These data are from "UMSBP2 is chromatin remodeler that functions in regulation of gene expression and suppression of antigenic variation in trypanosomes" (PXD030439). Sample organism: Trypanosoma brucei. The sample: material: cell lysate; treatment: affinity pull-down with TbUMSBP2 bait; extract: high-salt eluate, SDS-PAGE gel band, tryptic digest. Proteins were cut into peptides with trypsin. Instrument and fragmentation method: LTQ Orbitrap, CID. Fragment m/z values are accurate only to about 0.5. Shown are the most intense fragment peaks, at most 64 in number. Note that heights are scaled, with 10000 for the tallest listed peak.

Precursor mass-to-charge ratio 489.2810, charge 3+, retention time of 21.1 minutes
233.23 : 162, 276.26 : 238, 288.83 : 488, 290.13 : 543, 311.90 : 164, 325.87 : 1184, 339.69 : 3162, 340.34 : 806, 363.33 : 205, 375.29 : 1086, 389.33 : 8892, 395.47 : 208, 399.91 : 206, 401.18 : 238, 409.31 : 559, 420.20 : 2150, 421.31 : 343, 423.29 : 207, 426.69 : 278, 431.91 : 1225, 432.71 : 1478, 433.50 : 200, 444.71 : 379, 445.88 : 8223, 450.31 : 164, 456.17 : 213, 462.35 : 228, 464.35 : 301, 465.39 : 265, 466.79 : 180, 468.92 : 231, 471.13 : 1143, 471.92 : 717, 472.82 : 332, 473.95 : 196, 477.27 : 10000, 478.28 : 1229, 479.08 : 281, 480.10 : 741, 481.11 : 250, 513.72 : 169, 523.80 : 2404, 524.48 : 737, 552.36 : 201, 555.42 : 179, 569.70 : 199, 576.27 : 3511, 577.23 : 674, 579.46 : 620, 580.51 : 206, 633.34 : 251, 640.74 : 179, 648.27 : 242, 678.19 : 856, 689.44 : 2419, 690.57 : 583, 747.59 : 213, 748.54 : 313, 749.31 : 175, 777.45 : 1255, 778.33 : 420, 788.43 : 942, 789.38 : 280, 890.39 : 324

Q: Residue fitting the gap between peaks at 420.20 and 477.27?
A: The gap equals 57.07 and corresponds to glycine (G), which has a residue mass of 57.02.

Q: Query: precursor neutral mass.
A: Neutral mass = 3 × (m/z − 1.00728) = 1464.821 Da.

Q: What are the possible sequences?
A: RAVHDVVLVGGSTR
Chance of being right: 99%

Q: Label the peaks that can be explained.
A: 477.27 is y5, 389.33 is b7²⁺, 445.88 is b8²⁺, 576.27 is y6, 339.69 is b6²⁺, 689.44 is y7, 523.80 is b10²⁺, 420.20 is y4, 777.45 is b7, 478.28 is y5 iso1, 788.43 is y8, 577.23 is y6 iso1, 690.57 is y7 iso1, 290.13 is b5²⁺, 778.33 is b7 iso1, 421.31 is y4 iso1, 464.35 is b4, 789.38 is y8 iso1, 276.26 is y2, 363.33 is y3, 552.36 is b11²⁺

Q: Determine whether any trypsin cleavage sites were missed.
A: The peptide has 1, after R1.

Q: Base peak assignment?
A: The annotation at m/z 477.27 is y5, which stands for the last 5 residues (GGSTR), charge 1+.

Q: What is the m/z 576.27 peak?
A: What appears at m/z 576.27 is y6, namely the last 6 residues (VGGSTR), charge 1+.